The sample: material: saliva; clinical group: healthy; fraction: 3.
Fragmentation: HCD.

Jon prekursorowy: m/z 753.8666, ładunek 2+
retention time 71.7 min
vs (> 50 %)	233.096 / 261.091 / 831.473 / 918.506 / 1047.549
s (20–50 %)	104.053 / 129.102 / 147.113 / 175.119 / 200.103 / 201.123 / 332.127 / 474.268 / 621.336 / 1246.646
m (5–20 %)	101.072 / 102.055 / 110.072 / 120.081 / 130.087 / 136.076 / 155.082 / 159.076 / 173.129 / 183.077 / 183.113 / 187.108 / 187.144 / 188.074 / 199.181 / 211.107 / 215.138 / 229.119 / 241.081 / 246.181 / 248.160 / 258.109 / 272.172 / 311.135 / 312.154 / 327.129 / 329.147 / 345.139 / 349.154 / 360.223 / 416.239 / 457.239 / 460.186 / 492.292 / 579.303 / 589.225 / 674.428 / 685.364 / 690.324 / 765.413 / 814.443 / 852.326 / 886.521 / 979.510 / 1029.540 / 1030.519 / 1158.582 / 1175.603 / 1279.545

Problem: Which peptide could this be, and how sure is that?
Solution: {"MEAQESPLFNNVK": "99%"}

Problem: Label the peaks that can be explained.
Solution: 101.07 -> Imm-Q, 102.06 -> Imm-E, 104.05 -> Imm-M, 120.08 -> Imm-F, 129.10 -> y1-H2O, 130.09 -> y1-NH3, 147.11 -> y1, 200.10 -> int(AQ), 233.10 -> a2, 246.18 -> y2, 258.11 -> int(QE), 261.09 -> b2, 311.14 -> int(EAQ-H2O), 327.13 -> int(QES-H2O), 329.15 -> int(EAQ), 332.13 -> b3, 345.14 -> int(QES), 360.22 -> y3, 416.24 -> y7^2+, 457.24 -> y4-NH3, 460.19 -> b4, 474.27 -> y4, 579.30 -> y10-H2O^2+, 589.23 -> b5, 621.34 -> y5, 685.36 -> int(PLFNNV), 814.44 -> y7-NH3, 831.47 -> y7, 918.51 -> y8, 1029.54 -> y9-H2O, 1030.52 -> y9-NH3, 1047.55 -> y9, 1158.58 -> y10-NH3, 1175.60 -> y10, 1246.65 -> y11

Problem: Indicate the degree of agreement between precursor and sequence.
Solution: From the calculated m/z, 753.8665, an error of +0.1 ppm follows.